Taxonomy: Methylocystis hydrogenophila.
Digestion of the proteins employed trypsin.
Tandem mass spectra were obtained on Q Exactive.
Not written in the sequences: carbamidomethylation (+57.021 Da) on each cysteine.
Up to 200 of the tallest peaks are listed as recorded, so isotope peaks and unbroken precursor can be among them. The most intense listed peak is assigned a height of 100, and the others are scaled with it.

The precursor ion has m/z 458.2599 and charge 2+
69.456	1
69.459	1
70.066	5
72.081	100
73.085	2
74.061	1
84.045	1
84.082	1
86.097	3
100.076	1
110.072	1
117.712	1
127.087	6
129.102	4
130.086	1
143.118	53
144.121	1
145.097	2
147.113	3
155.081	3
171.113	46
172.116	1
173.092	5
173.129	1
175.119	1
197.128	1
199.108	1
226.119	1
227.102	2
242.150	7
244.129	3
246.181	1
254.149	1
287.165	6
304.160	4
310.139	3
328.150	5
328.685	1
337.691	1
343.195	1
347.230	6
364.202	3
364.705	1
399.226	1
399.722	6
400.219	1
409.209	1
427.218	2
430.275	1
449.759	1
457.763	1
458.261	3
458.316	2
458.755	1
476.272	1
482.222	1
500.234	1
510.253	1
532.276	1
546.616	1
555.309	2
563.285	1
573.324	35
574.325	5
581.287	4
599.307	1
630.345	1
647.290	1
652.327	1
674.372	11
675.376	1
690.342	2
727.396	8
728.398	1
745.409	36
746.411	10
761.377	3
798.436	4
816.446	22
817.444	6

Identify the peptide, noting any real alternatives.
VAATPETVK 0.99

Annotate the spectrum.
70.066: imm P; 72.081: imm V; 73.085: imm V 13C; 74.061: imm T; 84.045: imm E-H2O; 84.082: imm K-NH3; 129.102: y1-H2O; 130.086: y1-NH3; 143.118: a2; 144.121: a2 13C; 145.097: int AT-CO; 147.113: y1; 155.081: int AT-H2O; 171.113: b2; 172.116: b2 13C; 173.092: int AT; 199.108: int TP; 226.119: int AAT-H2O; 227.102: int PE; 242.150: b3; 244.129: int AAT; 246.181: y2; 287.165: y5²⁺; 310.139: int TPE-H2O; 328.150: int TPE; 328.685: y6-H2O²⁺; 337.691: y6²⁺; 343.195: b4; 347.230: y3; 364.202: y7-H2O²⁺; 364.705: y7-H2O²⁺ 13C; 399.722: y8-H2O²⁺; 427.218: int PETV; 458.261: p²⁺; 476.272: y4; 555.309: y5-H2O; 573.324: y5; 574.325: y5 13C; 652.327: b7-H2O; 674.372: y6; 675.376: y6 13C; 727.396: y7-H2O; 728.398: y7-H2O 13C; 745.409: y7; 746.411: y7 13C; 798.436: y8-H2O; 816.446: y8; 817.444: y8 13C

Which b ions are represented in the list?
b2, b3 and b4.